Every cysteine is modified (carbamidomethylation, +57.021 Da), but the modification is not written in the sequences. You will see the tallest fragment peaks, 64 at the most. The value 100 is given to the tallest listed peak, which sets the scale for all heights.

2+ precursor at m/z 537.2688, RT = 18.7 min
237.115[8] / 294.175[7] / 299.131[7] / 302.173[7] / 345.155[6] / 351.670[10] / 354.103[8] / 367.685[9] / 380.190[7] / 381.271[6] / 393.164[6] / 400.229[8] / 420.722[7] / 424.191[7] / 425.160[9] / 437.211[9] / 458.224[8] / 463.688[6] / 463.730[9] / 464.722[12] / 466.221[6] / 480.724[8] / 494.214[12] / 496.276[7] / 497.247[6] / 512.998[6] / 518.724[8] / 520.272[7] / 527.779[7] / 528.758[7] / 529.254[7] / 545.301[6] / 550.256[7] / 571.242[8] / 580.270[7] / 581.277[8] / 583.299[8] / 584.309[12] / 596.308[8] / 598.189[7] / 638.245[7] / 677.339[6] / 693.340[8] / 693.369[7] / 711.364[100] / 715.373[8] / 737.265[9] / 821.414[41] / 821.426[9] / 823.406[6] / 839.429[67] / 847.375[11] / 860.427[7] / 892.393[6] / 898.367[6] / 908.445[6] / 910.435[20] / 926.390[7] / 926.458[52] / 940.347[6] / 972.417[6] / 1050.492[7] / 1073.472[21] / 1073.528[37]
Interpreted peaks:
| m/z | ion |
|---|---|
| 294.175 | y2 +FK |
| 496.276 | y4 +TT |
| 583.299 | y5 +S |
| 711.364 | y6 +Q |
| 839.429 | y7 +Q |
| 926.458 | y8 +S |
| 463.730 | y8++ |
| 693.369 | y6-H2O |
| 821.414 | y7-H2O |
| 908.445 | y8-H2O |
| 345.155 | b3-H2O |
| 528.758 | parent-NH3++ |
| 1073.528 | parent |
Likeliest peptide: FSQQSTTFK
Reliability: confident, 99%
Other candidates: none
Modified residues: none
Chemical formula: C48H72N12O16
Bonds covered: 6 of 8
Protein's organism: Flavobacterium johnsoniae

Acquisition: Material from Flavobacterium johnsoniae was analysed. Recorded for this sample: medium: CYE medium. The sample was digested using trypsin. Instrument for these spectra: timsTOF Pro.